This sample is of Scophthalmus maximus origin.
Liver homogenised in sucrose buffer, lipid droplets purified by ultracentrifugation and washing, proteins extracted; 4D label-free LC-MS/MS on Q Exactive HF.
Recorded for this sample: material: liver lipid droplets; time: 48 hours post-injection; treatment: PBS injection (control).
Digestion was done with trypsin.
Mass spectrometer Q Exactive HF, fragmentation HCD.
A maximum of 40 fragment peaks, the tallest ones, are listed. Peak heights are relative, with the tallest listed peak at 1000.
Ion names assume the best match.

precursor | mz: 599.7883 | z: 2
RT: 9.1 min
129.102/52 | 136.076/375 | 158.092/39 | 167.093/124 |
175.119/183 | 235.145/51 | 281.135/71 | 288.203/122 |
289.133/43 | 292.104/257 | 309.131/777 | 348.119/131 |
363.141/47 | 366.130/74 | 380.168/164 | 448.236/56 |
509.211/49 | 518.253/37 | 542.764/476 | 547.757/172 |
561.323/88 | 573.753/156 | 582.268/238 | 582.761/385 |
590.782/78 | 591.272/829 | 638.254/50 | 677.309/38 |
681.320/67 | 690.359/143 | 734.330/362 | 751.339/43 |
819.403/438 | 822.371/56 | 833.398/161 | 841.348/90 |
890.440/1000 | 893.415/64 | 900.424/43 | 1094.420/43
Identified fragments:
158.092  y1-NH3
175.119  y1
281.135  a2
289.133  y2-NH3
292.104  b2-NH3
309.131  b2
363.141  b3-NH3
380.168  b3
448.236  y4
509.211  b4
542.764  y9++
561.323  y5
590.782  precursor-H2O++
591.272  precursor-NH3++
638.254  b5
690.359  y6
751.339  b6
819.403  y7
822.371  b7
890.440  y8
893.415  b8
Peptide matches:
- NH(+57.02)AEELAAMR (70%)
Observed mass: 1197.562 Da